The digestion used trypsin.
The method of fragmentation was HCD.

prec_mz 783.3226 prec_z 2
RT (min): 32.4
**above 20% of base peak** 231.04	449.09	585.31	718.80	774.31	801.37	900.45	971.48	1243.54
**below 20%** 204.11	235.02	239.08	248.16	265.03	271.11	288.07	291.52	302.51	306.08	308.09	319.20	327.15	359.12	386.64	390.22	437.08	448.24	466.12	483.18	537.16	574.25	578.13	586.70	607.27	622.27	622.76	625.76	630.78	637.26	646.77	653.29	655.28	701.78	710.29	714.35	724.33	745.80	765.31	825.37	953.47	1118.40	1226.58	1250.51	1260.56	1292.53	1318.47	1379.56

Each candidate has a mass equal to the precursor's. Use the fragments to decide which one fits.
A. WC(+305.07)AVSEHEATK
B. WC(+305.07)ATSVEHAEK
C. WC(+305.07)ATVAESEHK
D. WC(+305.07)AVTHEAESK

A (WC(+305.07)AVSEHEATK).

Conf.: 90%
Peak assignments: 248.16 = y2, 319.20 = y3, 448.24 = y4, 483.18 = int. SEHE, 585.31 = y5, 714.35 = y6, 774.31 = parent-H2O++, 801.37 = y7, 900.45 = y8, 953.47 = y9-H2O, 971.48 = y9, 1118.40 = b7, 1318.47 = b9, 1379.56 = y10